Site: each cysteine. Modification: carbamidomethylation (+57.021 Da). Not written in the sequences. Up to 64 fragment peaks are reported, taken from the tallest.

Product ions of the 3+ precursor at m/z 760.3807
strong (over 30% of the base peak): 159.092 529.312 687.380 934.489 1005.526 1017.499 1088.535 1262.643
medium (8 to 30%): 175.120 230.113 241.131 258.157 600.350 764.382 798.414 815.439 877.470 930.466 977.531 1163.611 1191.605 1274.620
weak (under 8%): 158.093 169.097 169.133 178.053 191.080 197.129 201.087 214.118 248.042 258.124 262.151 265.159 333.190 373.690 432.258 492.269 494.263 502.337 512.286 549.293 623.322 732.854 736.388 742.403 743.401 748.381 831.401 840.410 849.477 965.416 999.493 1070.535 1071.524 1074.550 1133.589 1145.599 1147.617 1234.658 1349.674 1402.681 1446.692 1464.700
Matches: {"TRPHGSQLGAWASDQSAPVASR": 0.99}
Chemical formula: C96H151N33O32
Precursor mass error: -0.0 ppm
Share of listed intensity explained: 89%
Bond coverage: 18 of 21
Protein match: Pyridoxine/pyridoxamine 5'-phosphate oxidase (pdxH1, A0ABY3Z0I4)
Position in protein: 142-163
Precursor neutral mass: 2278.120 Da
Stretches of unproven order: T1-R2, P3-H4, S6-Q7
Matched peaks:
m/z 158.093: y1-NH3
m/z 159.092: imm W
m/z 169.097: internal-AP
m/z 169.133: internal-PV-CO
m/z 175.120: y1
m/z 197.129: internal-PV
m/z 241.131: b2-NH3
m/z 258.124: internal-AW
m/z 258.157: b2
m/z 262.151: y2
m/z 265.159: y5++
m/z 333.190: y3
m/z 373.690: b7-H2O++
m/z 432.258: y4
m/z 492.269: b4
m/z 494.263: b10-H2O++
m/z 512.286: y5-NH3
m/z 529.312: y5
m/z 549.293: b5
m/z 600.350: y6
m/z 687.380: y7
m/z 732.854: b14++
m/z 736.388: a7
m/z 764.382: b7
m/z 798.414: y8-NH3
m/z 815.439: y8
m/z 831.401: b16-H2O++
m/z 849.477: a8
m/z 877.470: b8
m/z 930.466: y9
m/z 934.489: b9
m/z 977.531: a10
m/z 999.493: y10-H2O
m/z 1005.526: b10
m/z 1017.499: y10
m/z 1070.535: y11-H2O
m/z 1088.535: y11
m/z 1163.611: a11
m/z 1191.605: b11
m/z 1262.643: b12
m/z 1274.620: y12
m/z 1349.674: b13
m/z 1402.681: y14
m/z 1446.692: b14-H2O
m/z 1464.700: b14

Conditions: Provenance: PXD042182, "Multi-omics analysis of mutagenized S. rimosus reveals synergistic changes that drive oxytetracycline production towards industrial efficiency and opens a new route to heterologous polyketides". The sample under study is from Streptomyces rimosus subsp. rimosus. Sample details: material: cells. The proteins had been digested by trypsin. The mass spectrometer used for acquisition was Q Exactive HF. Note that fragments of known charge are reported as if singly charged.